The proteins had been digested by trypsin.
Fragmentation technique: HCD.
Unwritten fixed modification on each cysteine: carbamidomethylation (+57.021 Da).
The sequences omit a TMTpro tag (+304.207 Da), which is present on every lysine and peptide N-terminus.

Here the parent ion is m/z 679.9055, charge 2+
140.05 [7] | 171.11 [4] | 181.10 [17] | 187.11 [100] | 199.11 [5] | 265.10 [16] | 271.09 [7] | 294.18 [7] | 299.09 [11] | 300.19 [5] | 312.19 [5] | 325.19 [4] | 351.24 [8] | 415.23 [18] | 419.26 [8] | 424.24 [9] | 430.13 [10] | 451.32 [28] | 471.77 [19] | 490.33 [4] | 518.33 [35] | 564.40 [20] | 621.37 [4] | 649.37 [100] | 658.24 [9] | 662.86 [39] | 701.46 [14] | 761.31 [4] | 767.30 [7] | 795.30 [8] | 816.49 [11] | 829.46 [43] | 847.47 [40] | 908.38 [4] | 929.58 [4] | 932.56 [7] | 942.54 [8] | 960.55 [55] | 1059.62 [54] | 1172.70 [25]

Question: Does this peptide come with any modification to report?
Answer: The answer is no.

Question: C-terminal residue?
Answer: Alanine (A).

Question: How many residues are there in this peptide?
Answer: Residue count: 10.

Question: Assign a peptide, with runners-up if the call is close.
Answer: NVMPTLVIPA (almost certain, 99%)

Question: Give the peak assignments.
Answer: 171.11 is int(PT-CO); 181.10 is int(PT-H2O); 187.11 is y2; 199.11 is int(PT); 294.18 is int(PTL-H2O); 300.19 is y3; 312.19 is int(PTL); 419.26 is b1; 490.33 is a2; 518.33 is b2; 621.37 is a3; 649.37 is b3; 829.46 is b5-H2O; 847.47 is b5; 932.56 is a6; 942.54 is b6-H2O; 960.55 is b6; 1059.62 is b7; 1172.70 is b8